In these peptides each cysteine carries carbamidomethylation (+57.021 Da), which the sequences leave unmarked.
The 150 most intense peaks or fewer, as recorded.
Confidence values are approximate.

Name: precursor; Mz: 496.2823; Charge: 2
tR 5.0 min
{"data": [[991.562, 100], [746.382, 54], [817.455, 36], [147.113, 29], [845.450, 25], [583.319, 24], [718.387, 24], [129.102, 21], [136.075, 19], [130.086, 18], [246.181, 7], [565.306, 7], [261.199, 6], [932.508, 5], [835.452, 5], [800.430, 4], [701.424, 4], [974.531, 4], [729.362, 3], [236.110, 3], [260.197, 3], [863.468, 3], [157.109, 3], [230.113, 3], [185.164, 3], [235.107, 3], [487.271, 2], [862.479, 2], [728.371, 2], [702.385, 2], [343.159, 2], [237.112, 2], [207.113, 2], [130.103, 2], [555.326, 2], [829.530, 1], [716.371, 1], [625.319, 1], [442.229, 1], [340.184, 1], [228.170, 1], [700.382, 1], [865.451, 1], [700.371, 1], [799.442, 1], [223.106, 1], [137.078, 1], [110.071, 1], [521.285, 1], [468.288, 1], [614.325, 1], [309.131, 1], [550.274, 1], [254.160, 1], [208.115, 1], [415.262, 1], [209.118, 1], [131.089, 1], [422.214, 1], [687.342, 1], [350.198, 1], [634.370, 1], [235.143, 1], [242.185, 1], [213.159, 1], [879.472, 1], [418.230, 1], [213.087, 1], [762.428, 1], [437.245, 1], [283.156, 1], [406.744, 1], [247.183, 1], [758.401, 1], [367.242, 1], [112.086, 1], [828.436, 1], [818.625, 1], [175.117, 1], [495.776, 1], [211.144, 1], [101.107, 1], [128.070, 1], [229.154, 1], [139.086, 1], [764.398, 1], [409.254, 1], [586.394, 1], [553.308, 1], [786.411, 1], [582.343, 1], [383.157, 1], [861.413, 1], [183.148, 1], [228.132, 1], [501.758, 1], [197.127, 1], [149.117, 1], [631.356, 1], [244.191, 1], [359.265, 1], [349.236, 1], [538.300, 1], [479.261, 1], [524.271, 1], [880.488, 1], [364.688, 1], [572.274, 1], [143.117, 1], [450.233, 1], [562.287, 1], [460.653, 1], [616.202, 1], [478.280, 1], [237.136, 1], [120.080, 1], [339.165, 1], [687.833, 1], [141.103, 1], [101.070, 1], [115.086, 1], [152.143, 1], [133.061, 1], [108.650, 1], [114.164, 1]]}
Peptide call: RPLESYVK
Conf.: 99%
PTMs: none | Elemental formula: C45H74N12O13 | Monoisotopic mass: 990.5498 Da | Precursor mass error: +0.2 ppm | Explained intensity: 60% | Bond coverage: 6 of 7 | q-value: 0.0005
Assignments: 101.107: K immonium | 112.086: R-17 immonium | 129.102: y1-18 | 130.086: y1-17 | 131.089: y1-17 iso1 | 136.075: Y immonium | 137.078: Y immonium iso1 | 147.113: y1 | 183.148: int. PL-28 | 211.144: int. PL | 228.170: y2-18 | 229.154: y2-17 | 237.136: b2-17 | 246.181: y2 | 247.183: y2 iso1 | 254.160: b2 | 283.156: b5-18^2 | 340.184: int. PLE | 349.236: b3-18 | 364.688: b6-18^2 | 367.242: b3 | 418.230: y7^2 | 478.280: b4-18 | 479.261: b4-17 | 487.271: p-18^2 | 555.326: a5 | 565.306: b5-18 | 583.319: b5 | 625.319: y5 | 718.387: a6 | 728.371: b6-18 | 729.362: b6-17 | 746.382: b6 | 817.455: a7 | 835.452: y7 | 845.450: b7

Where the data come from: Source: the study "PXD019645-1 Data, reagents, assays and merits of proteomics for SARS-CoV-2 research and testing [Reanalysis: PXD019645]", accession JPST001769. Protease: trypsin. Note that the instrument was Orbitrap Fusion Lumos.